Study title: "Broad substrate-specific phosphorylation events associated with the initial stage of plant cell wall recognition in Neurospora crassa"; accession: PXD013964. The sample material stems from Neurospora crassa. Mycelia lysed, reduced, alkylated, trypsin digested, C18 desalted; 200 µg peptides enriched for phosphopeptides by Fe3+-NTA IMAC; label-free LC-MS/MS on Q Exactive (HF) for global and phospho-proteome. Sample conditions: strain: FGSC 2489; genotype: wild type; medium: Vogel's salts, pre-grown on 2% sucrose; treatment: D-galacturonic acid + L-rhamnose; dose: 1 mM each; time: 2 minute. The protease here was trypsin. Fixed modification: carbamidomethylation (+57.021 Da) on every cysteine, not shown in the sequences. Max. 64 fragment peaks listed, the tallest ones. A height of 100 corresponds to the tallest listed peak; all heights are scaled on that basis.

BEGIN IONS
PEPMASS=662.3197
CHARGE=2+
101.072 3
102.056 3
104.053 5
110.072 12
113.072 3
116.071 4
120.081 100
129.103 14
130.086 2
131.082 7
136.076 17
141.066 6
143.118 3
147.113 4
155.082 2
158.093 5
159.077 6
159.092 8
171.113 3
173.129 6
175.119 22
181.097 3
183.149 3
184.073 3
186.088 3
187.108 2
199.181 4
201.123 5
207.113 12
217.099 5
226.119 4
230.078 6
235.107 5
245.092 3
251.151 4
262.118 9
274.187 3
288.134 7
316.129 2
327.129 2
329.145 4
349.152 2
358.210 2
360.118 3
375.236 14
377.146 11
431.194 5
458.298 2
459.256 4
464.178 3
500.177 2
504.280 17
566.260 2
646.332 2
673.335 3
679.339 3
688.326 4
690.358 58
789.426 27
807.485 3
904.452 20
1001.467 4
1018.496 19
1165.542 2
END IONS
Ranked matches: {"ASFNDVWETVR": "99%"}
Modifications: none
Chemical formula: C59H86N16O19
Calculated mass: 1322.6255 Da
Mass error: -0.5 ppm
Explained intensity: 75%
Bonds covered: 9 of 10
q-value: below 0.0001
Protein's organism: Neurospora crassa
Precursor neutral mass: 1322.625 Da
Interpreted peaks: 102.056 imm. E | 120.081 imm. F | 131.082 a2 | 141.066 b2-H2O | 158.093 y1-NH3 | 159.077 b2 | 159.092 imm. W | 173.129 internal TV-CO | 175.119 y1 | 201.123 internal TV | 207.113 internal SF-CO | 217.099 internal SF-H2O | 230.078 internal ND | 235.107 internal SF | 262.118 internal FN | 274.187 y2 | 288.134 b3-H2O | 316.129 internal WE | 329.145 internal NDV | 349.152 internal SFN | 358.210 y3-NH3 | 375.236 y3 | 377.146 internal FND | 464.178 internal SFND | 504.280 y4 | 673.335 y5-NH3 | 690.358 y5 | 789.426 y6 | 904.452 y7 | 1001.467 y8-NH3 | 1018.496 y8